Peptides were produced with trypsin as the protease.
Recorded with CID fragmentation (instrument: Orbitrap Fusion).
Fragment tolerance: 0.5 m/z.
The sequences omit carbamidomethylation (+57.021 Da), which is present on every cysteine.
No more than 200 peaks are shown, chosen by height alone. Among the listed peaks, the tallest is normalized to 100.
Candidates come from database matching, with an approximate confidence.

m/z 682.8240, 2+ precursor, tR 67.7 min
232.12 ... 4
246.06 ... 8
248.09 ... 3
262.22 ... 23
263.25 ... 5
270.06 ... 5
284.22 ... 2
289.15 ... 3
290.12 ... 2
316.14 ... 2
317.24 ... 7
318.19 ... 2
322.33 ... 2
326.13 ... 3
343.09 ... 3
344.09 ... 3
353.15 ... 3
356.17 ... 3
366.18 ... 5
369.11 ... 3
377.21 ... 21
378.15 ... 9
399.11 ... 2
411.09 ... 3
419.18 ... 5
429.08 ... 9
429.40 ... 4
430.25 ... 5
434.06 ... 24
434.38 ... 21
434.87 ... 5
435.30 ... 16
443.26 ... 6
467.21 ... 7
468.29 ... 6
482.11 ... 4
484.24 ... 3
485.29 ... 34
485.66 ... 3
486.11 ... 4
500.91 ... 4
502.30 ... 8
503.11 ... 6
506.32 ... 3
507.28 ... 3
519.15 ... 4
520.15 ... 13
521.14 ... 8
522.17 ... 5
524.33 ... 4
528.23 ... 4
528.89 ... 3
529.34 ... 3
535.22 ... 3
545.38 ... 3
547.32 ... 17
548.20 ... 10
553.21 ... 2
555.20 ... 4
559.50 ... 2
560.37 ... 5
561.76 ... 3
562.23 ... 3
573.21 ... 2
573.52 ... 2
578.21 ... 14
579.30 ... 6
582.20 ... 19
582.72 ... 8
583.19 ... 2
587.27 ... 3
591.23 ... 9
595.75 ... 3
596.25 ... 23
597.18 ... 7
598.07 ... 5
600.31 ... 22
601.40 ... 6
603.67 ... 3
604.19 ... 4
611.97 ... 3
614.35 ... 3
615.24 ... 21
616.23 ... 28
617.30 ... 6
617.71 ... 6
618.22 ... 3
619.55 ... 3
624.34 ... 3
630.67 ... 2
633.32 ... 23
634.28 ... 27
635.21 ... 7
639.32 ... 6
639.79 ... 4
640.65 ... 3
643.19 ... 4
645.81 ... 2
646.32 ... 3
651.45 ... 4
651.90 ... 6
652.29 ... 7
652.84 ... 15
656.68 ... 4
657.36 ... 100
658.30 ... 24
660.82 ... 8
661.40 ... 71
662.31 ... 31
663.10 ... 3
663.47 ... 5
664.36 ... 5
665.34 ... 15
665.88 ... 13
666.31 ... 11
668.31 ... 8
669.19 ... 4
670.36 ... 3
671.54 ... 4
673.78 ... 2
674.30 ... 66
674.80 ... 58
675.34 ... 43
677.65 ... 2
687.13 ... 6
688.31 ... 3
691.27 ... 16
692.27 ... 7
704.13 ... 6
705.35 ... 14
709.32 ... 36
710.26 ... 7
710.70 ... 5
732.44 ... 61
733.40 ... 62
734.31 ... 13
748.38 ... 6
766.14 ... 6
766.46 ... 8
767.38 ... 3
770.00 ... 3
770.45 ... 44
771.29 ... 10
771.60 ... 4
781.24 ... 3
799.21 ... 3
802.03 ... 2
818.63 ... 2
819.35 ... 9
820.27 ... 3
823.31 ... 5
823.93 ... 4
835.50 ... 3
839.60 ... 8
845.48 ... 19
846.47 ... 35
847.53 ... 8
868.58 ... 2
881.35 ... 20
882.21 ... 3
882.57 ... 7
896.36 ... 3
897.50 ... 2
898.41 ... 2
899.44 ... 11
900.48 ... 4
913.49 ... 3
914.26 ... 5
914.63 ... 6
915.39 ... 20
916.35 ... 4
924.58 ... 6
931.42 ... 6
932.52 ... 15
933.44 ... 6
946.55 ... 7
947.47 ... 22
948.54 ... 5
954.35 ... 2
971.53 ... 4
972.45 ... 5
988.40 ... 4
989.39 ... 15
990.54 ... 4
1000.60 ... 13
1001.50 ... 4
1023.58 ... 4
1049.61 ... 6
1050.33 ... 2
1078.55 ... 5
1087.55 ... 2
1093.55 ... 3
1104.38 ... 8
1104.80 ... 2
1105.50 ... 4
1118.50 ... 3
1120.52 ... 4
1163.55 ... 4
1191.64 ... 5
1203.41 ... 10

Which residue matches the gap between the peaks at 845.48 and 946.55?
The two peaks differ by 101.07; this matches threonine (T), residue mass 101.05.

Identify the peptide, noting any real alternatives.
#1 GTEMTIANIGDSR - 0.99

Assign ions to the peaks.
y2 262.22, y3 377.21, y4 434.38, y5 547.32, y6 661.40, y7 732.44, y8 845.48, y9 946.55, b4 419.18, b5 520.15, b6 633.32, b9 931.42, b5-18 502.30, b9-18 913.49, b10-17 971.53, p-18^2+ 674.30, p-17^2+ 674.80, y6 M+1 662.31

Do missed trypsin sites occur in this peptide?
No missed sites.

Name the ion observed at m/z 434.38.
Assignment for m/z 434.38: y4, i.e. the last 4 residues (GDSR), charge 1+.